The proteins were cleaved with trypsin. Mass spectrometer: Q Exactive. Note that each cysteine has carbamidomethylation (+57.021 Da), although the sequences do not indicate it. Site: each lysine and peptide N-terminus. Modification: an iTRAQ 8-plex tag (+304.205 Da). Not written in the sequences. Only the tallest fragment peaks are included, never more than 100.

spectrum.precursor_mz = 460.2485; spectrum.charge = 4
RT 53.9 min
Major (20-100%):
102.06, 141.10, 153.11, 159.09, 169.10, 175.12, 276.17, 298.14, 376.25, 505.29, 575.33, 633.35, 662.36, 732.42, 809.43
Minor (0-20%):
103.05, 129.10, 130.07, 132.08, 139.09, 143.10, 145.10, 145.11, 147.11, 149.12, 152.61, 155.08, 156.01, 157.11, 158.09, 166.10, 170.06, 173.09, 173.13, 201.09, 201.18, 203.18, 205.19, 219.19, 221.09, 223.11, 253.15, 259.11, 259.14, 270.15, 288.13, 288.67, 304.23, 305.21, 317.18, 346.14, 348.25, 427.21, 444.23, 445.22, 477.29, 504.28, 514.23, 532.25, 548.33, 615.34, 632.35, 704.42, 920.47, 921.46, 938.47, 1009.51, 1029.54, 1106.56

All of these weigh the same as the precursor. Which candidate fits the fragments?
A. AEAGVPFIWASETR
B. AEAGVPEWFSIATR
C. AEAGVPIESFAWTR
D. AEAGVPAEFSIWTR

D, namely AEAGVPAEFSIWTR. Totals of matched b and y ions: 8 for A, 8 for B, 8 for C and 13 for D.

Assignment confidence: almost certain
Annotated peaks: immonium E (102.06), PA-CO internal (141.10), y1-H2O (157.11), y1-NH3 (158.09), immonium W (159.09), PA internal (169.10), EA-CO internal (173.09), y1 (175.12), EA internal (201.09), y3-NH3++ (223.11), y2-NH3 (259.14), y2 (276.17), WT internal (288.13), PAE internal (298.14), a1 (348.25), b1 (376.25), y3-H2O (444.23), y3-NH3 (445.22), a2 (477.29), b2 (505.29), a3 (548.33), y4 (575.33), b4-H2O (615.34), b4 (633.35), y5 (662.36), a5 (704.42), b5 (732.42), y6 (809.43), y7-H2O (920.47), y7-NH3 (921.46), y7 (938.47), y8 (1009.51), b8 (1029.54), y9 (1106.56)